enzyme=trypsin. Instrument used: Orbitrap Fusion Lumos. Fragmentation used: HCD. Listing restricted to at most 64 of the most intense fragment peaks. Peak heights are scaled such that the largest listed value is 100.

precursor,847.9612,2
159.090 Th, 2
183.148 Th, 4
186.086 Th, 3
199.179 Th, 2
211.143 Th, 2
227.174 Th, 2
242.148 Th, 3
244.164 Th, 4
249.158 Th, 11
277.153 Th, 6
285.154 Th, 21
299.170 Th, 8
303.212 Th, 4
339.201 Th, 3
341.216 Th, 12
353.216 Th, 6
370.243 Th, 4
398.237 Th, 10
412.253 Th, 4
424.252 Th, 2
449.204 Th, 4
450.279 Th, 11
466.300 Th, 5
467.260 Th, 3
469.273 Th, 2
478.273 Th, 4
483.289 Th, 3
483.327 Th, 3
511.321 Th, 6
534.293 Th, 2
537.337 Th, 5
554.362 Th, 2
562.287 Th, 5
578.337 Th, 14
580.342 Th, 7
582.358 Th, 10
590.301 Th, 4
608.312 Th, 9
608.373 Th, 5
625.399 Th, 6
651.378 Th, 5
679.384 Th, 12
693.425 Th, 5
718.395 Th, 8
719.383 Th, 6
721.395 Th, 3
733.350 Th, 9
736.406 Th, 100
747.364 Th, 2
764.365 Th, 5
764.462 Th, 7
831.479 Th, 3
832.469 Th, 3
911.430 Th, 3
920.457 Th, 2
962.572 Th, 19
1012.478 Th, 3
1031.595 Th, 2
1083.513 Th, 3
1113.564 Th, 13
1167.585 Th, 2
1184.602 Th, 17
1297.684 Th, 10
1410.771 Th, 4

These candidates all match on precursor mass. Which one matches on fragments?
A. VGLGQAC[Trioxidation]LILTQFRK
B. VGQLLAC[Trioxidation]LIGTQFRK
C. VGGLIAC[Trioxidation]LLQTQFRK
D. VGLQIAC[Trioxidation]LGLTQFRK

B (VGQLLAC[Trioxidation]LIGTQFRK). Ion types: b and y; matched: 4 for A, 15 for B, 6 for C and 12 for D.

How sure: 90%
Fragment ions: int. GQ 186.086 | int. LL-CO 199.179 | int. LL 227.174 | int. QL 242.148 | b3 285.154 | int. GQL 299.170 | y2 303.212 | a4 370.243 | b4 398.237 | int. GQLL 412.253 | int. LLAC[Trioxidation] 449.204 | y3 450.279 | a5 483.327 | b5 511.321 | a6 554.362 | y4 578.337 | b6 582.358 | y5 679.384 | y6-H2O 718.395 | y6-NH3 719.383 | b7 733.350 | y6 736.406 | y7-H2O 831.479 | y7-NH3 832.469 | y8 962.572 | y9 1113.564 | y10-NH3 1167.585 | y10 1184.602 | y11 1297.684 | y12 1410.771